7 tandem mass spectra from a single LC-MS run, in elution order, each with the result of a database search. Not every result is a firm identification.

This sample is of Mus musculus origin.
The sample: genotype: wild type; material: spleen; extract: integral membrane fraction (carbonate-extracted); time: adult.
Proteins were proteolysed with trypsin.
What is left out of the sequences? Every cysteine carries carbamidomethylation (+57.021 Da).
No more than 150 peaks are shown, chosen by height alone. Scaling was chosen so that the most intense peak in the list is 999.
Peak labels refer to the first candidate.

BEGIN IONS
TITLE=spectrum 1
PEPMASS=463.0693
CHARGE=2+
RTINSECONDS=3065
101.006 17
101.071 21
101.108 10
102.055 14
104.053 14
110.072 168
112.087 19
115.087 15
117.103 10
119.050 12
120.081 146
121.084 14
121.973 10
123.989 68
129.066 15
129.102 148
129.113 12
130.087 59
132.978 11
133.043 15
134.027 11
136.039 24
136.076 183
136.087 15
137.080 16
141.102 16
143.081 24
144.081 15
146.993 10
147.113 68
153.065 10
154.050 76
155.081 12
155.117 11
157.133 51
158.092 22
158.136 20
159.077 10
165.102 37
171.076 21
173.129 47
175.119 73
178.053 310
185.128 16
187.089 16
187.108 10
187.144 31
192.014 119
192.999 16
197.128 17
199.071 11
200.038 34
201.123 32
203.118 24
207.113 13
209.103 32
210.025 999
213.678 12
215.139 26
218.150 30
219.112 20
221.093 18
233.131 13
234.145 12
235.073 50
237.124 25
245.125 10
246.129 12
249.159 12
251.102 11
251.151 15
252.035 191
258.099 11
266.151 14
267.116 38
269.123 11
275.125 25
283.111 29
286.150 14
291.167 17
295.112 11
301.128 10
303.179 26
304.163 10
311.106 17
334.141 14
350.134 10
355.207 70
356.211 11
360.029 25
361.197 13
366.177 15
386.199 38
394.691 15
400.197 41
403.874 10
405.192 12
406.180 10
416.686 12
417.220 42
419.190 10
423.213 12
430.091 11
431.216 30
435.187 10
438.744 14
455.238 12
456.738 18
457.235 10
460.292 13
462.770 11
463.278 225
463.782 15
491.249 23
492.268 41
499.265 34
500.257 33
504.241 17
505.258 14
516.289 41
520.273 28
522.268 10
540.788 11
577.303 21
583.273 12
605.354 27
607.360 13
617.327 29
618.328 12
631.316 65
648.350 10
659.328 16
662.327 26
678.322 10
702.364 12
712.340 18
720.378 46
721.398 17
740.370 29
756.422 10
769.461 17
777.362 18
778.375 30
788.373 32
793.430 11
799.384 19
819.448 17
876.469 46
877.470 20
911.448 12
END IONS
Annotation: none made
Candidates: no reliable match
Neutral mass: 924.124 Da

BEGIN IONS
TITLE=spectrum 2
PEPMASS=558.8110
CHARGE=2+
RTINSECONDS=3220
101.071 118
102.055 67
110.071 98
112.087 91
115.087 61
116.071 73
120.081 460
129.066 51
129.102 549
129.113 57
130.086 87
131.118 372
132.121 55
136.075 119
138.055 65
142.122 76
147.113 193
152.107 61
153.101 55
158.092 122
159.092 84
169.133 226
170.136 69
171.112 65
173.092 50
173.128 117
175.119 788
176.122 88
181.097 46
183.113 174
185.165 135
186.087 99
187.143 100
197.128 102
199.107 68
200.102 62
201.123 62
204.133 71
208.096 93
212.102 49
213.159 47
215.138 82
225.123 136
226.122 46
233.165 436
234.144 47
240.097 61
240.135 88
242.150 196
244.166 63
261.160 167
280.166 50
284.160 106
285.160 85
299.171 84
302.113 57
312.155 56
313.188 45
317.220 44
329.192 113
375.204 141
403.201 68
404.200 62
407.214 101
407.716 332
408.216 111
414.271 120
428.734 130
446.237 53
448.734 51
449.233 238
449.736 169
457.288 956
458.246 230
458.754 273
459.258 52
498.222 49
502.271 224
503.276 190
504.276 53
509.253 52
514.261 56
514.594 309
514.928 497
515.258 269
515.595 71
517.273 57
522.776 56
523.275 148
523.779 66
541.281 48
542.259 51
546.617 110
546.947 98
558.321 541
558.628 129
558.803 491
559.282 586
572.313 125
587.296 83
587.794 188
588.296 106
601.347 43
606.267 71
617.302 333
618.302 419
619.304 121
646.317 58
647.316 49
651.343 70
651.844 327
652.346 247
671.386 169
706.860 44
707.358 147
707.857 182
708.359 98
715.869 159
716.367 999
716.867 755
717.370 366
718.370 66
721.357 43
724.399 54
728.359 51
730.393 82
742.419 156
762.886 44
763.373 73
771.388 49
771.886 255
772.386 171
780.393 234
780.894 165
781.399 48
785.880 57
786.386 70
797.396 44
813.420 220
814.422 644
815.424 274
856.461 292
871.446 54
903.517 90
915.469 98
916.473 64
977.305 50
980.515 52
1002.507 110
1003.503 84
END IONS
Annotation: 147.113 y1; 457.288 y4; 572.313 y5; 671.386 y6; 742.419 y7; 856.461 y8; 428.734 y8++; 261.160 b2; 375.204 b3; 446.237 b4; 129.102 y1-H2O; 130.086 y1-NH3; 724.399 y7-H2O; 233.165 a2; 299.171 LNA internal; 312.155 VDP internal; 112.087 imm(R-NH3); 120.081 imm(F); 129.113 imm(R)
Candidates: {"FLNAVDPGRK": "99%"}
Calculated monoisotopic mass: 1115.6087 Da; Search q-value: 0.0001; Protein's organism: Mus musculus; Neutral mass: 1115.607 Da; Residues the ladder does not order: F1-L2, P7-R9

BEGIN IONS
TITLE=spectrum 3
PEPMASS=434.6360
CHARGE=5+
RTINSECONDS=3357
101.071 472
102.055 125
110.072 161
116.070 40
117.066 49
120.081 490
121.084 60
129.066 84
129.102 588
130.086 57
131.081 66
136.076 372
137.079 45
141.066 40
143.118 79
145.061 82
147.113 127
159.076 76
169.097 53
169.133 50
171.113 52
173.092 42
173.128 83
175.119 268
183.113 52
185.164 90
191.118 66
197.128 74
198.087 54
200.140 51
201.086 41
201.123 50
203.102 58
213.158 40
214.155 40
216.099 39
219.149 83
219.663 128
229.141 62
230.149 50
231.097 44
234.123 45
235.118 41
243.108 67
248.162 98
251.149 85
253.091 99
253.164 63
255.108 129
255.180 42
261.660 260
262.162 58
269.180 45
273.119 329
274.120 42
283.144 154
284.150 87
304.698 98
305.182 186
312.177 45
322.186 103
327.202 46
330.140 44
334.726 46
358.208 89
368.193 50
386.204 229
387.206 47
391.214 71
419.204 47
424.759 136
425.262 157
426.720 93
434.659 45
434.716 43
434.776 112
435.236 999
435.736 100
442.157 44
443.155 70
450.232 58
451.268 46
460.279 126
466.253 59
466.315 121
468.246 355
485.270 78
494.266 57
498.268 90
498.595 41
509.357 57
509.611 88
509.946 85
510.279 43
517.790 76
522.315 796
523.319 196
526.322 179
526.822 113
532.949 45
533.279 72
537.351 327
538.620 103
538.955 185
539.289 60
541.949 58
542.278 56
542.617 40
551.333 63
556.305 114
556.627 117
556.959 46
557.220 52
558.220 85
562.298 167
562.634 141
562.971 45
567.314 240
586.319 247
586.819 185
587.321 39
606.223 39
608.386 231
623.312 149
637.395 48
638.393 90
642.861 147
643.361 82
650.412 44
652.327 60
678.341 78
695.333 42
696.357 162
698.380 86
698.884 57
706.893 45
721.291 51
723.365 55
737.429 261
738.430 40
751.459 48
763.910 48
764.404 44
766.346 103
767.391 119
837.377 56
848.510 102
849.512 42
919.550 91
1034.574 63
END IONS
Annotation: 175.119 y1; 425.262 y3; 522.315 y4; 261.660 y4++; 650.412 y5; 751.459 y6; 848.510 y7; 424.759 y7++; 919.550 y8; 460.279 y8++; 1034.574 y9; 517.790 y9++; 586.319 y10++; 391.214 y10+++; 642.861 y11++; 706.893 y12++; 763.910 y13++; 509.611 y13+++; 538.620 y14+++; 562.298 y15+++; 145.061 b2; 273.119 b3; 386.204 b4; 485.270 b5; 556.305 b6; 451.268 y8-H2O++; 698.380 y12-NH3++; 255.108 b3-H2O; 368.193 b4-H2O; 468.246 b5-NH3; 652.327 b13-H2O++; 117.066 a2; 358.208 a4; 327.202 PTK internal; 330.140 SNQ internal; 101.071 imm(Q); 110.072 imm(H); 262.162 y4++ iso1; 274.120 b3 iso1; 387.206 b4 iso1; 509.946 y13+++ iso1; 510.279 y13+++ iso2; 523.319 y4 iso1; 538.955 y14+++ iso1; 539.289 y14+++ iso2; 562.634 y15+++ iso1; 562.971 y15+++ iso2; 586.819 y10++ iso1; 587.321 y10++ iso2; 643.361 y11++ iso1; 698.884 y12-NH3++ iso1; 849.512 y7 iso1
Candidates: {"GSQLVASNQLHDAPTKPHIR": "99%"}
Calculated monoisotopic mass: 2168.1450 Da; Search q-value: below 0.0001; Protein's organism: Mus musculus; Neutral mass: 2168.144 Da; Residues the ladder does not order: G1-S2, H18-I19
Looks chimeric with: LRPVAAEVYGTK [z=3] - 147.113 y1; 248.162 y2; 305.182 y3; 466.315 b4; 537.351 b5; 567.314 y5; 608.386 b6; 696.357 y6; 737.429 b7; 767.391 y7

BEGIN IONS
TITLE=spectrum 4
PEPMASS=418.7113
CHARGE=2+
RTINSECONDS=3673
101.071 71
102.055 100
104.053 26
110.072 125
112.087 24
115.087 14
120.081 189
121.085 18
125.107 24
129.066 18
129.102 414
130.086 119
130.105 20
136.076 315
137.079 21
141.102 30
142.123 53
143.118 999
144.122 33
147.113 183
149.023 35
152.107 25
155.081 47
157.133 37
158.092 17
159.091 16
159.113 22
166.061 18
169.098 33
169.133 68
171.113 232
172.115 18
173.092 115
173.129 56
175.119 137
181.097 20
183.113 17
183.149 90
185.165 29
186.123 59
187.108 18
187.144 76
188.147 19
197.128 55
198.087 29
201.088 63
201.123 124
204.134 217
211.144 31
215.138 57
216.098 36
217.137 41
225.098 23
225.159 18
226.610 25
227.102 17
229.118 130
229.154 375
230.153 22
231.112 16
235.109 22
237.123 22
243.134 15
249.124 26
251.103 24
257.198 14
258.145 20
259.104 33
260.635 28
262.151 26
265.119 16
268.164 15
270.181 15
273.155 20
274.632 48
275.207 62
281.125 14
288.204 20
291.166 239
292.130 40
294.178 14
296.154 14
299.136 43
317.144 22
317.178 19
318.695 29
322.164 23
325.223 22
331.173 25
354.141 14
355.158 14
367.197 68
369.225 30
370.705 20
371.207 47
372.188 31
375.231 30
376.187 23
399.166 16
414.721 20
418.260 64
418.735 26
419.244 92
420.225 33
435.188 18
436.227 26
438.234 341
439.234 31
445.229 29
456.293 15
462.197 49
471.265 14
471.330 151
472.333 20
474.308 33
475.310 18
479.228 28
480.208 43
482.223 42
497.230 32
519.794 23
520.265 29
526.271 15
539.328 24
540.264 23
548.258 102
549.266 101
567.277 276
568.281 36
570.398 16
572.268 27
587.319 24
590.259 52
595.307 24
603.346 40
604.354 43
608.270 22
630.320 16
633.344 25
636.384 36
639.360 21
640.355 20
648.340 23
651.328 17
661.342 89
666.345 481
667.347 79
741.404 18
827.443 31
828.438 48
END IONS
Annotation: 229.154 y2; 216.098 b2; 317.144 b3; 480.208 b4; 608.270 b5; 211.144 y2-H2O; 198.087 b2-H2O; 299.136 b3-H2O; 462.197 b4-H2O; 590.259 b5-H2O; 101.071 a1; 136.076 imm(Y); 137.079 imm(Y) iso1
Candidates: {"QSTYQPL": "90%"}
Calculated monoisotopic mass: 835.4076 Da; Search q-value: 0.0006; Protein's organism: Mus musculus; Neutral mass: 835.408 Da; Residues the ladder does not order: Q1-S2, P6-L7

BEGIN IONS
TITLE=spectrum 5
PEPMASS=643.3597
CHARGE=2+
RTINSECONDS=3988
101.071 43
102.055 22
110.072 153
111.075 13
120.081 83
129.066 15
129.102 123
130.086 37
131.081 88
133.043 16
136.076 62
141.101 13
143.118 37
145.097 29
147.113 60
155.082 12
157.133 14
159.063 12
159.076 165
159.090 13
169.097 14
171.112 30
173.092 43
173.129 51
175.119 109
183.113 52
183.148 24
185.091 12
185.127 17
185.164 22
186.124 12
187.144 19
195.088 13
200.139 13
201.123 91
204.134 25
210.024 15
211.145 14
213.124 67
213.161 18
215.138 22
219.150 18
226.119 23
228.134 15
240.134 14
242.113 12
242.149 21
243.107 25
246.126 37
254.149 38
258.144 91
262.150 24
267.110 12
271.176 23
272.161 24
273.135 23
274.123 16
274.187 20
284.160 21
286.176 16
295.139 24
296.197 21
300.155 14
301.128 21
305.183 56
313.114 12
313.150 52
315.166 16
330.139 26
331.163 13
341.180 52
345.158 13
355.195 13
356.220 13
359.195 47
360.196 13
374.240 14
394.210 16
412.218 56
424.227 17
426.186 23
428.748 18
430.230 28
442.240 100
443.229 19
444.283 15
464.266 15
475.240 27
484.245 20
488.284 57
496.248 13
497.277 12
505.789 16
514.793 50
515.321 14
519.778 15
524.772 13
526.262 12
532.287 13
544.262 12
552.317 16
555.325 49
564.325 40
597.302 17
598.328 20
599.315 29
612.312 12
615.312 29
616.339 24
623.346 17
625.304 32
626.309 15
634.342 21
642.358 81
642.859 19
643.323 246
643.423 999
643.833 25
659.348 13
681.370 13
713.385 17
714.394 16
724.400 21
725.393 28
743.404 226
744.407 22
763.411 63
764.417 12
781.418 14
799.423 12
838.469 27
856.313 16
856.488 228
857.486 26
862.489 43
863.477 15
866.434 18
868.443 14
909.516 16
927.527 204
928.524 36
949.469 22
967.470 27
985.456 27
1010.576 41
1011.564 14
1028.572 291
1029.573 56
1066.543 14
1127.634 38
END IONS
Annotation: 147.113 y1; 305.183 y3; 442.240 y4; 555.325 y5; 743.404 y7; 856.488 y8; 428.748 y8++; 927.527 y9; 464.266 y9++; 1028.572 y10; 514.793 y10++; 1127.634 y11; 564.325 y11++; 159.076 b2; 258.144 b3; 359.195 b4; 430.230 b5; 519.778 b11++; 129.102 y1-H2O; 130.086 y1-NH3; 424.227 y4-H2O; 725.393 y7-H2O; 909.516 y9-H2O; 505.789 y10-H2O++; 240.134 b3-H2O; 341.180 b4-H2O; 412.218 b5-H2O; 713.385 b8-H2O; 131.081 a2; 143.118 AV-CO internal; 145.097 TA-CO internal; 155.082 TA-H2O internal; 157.133 AL-CO internal; 171.112 AV internal; 173.092 TA internal; 173.129 VT-CO internal; 183.113 VT-H2O internal; 185.127 AL internal; 187.144 LT-CO internal; 195.088 HG internal; 201.123 VT internal; 215.138 LT internal; 254.149 AVT-H2O internal; 272.161 AVT internal; 286.176 TAL internal; 110.072 imm(H); 111.075 imm(H) iso1; 360.196 b4 iso1; 744.407 y7 iso1; 857.486 y8 iso1; 928.524 y9 iso1; 1029.573 y10 iso1
Candidates: {"SAVTALTSLHGTK": "99%"}
Calculated monoisotopic mass: 1284.7038 Da; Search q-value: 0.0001; Protein's organism: Mus musculus; Neutral mass: 1284.705 Da; Residues the ladder does not order: S1-A2, T7-S8

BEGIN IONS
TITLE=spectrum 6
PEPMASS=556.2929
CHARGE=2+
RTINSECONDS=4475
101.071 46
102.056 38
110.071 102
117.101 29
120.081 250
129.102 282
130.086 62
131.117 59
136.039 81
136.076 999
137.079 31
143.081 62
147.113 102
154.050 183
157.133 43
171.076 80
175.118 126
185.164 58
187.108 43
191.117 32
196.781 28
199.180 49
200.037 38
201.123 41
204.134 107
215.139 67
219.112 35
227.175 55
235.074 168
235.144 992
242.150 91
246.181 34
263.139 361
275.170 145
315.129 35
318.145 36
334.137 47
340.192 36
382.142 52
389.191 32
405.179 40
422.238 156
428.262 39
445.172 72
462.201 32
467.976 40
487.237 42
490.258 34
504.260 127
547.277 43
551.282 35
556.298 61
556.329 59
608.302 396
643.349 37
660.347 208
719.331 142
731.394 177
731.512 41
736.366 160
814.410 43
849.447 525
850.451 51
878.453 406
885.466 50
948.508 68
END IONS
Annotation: 147.113 y1; 204.134 y2; 275.170 y3; 422.238 y4; 551.282 y5; 608.302 y6; 736.366 y7; 849.447 y8; 948.508 y9; 263.139 b2; 129.102 y1-H2O; 130.086 y1-NH3; 187.108 y2-NH3; 719.331 y7-NH3; 235.144 a2; 191.117 FA-CO internal; 219.112 FA internal; 242.150 LQ internal; 315.129 QGE internal; 334.137 GEF internal; 405.179 GEFA internal; 462.201 QGEF internal; 101.071 imm(Q); 102.056 imm(E); 120.081 imm(F); 136.076 imm(Y); 137.079 imm(Y) iso1; 850.451 y8 iso1
Candidates: {"YVLQGEFAGK": "99%"}
Calculated monoisotopic mass: 1110.5710 Da; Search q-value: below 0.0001; Protein's organism: Mus musculus; Neutral mass: 1110.571 Da; Residues the ladder does not order: none

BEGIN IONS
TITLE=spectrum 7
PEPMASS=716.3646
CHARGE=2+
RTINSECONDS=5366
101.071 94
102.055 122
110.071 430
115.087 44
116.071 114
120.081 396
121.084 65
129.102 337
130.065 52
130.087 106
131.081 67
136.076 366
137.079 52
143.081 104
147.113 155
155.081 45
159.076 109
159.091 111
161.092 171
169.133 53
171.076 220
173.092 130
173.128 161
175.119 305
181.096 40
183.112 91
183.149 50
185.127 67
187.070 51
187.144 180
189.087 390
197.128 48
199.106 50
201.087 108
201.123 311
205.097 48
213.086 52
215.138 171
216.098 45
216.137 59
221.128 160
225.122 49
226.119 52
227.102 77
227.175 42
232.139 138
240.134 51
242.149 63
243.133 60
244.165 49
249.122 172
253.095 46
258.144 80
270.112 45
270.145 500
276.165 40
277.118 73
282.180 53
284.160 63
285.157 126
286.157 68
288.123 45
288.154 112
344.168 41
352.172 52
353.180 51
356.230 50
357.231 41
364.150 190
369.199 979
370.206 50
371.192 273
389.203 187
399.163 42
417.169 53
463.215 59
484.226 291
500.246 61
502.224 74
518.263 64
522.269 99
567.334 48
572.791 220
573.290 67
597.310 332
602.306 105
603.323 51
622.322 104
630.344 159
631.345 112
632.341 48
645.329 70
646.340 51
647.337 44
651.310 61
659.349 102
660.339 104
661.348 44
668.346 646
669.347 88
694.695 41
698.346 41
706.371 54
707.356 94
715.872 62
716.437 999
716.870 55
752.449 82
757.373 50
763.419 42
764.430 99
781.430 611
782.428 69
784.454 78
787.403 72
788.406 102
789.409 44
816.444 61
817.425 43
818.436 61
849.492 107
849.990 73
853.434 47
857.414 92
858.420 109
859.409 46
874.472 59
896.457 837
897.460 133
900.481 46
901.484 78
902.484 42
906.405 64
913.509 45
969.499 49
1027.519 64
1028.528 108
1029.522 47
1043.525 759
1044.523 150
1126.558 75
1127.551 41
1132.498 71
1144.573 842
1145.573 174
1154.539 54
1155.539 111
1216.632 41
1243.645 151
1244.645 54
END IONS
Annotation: 175.119 y1; 232.139 y2; 369.199 y3; 484.226 y4; 597.310 y5; 668.346 y6; 781.430 y7; 896.457 y8; 1043.525 y9; 522.269 y9++; 1144.573 y10; 572.791 y10++; 1243.645 y11; 622.322 y11++; 189.087 b2; 288.154 b3; 389.203 b4; 352.172 y3-NH3; 763.419 y7-H2O; 1126.558 y10-H2O; 171.076 b2-H2O; 270.145 b3-H2O; 371.192 b4-H2O; 518.263 b5-H2O; 161.092 a2; 707.356 prec-H2O++; 173.128 TV-CO internal; 183.112 TV-H2O internal; 185.127 LA internal; 201.123 TV internal; 221.128 TF-CO internal; 249.122 TF internal; 253.095 DH internal; 364.150 TFD internal; 463.215 VTFD internal; 110.071 imm(H); 120.081 imm(F); 121.084 imm(F) iso1; 370.206 y3 iso1; 573.290 y10++ iso1; 669.347 y6 iso1; 782.428 y7 iso1; 897.460 y8 iso1; 1044.523 y9 iso1; 1145.573 y10 iso1; 1244.645 y11 iso1
Candidates: {"STVTFDLALDHGR": "99%"}
Calculated monoisotopic mass: 1430.7154 Da; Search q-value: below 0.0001; Protein's organism: Mus musculus; Neutral mass: 1430.715 Da; Residues the ladder does not order: S1-T2